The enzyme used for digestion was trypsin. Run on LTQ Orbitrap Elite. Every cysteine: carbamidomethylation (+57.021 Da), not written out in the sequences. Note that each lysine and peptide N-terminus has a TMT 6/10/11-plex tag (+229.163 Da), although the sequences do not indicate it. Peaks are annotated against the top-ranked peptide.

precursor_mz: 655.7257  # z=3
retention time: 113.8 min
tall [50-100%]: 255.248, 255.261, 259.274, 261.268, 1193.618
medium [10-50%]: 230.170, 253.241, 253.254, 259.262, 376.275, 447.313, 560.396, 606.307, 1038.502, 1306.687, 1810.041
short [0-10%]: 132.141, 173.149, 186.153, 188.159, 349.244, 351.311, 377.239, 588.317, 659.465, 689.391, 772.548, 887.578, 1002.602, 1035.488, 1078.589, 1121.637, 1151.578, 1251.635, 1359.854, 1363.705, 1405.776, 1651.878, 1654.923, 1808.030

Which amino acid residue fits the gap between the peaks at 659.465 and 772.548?
The observed gap, 113.083, agrees with the residue mass of leucine or isoleucine (L/I), 113.084.

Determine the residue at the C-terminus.
The residue is lysine (K).

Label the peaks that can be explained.
230.170,whole tag
349.244,a1
376.275,y1
377.239,b1
447.313,y2
560.396,y3
588.317,internal DKD
606.307,b3
659.465,y4
772.548,y5
887.578,y6
1002.602,y7
1078.589,b5
1193.618,b6
1359.854,y8
1405.776,b8

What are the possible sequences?
FNDKDDIVIAK, probability 0.99

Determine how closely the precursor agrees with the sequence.
Error +0.1 ppm vs. calculated m/z 655.7256.

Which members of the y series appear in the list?
y1, y2, y3, y4, y5, y6, y7 and y8.

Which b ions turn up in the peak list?
b1, b3, b5, b6 and b8.

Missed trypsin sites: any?
Missed sites: 1, after K4.